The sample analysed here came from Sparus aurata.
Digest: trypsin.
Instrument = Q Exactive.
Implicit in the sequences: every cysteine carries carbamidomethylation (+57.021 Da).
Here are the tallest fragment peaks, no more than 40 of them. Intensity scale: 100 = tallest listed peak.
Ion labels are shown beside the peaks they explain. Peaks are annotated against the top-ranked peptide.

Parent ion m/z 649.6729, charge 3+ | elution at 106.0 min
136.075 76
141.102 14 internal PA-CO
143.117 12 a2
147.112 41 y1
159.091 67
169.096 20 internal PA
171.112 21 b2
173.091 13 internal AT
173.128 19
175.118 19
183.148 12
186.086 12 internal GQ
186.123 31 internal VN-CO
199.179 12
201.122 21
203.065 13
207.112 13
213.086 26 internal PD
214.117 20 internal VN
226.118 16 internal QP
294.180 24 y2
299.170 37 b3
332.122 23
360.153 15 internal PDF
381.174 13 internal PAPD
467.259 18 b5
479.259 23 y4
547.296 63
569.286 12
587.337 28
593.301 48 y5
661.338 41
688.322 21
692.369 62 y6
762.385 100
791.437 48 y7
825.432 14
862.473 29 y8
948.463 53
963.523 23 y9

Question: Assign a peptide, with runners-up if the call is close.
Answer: IGQPAPDFSATAVVNGQFK
Est. probability: 0.99
Other candidates: none found
Looks chimeric with: DSFWTNPQFR/2 at m/z 649.30, with 175.118 is y1, 203.065 is b2, 547.296 is y4, 661.338 is y5, 762.385 is y6, 948.463 is y7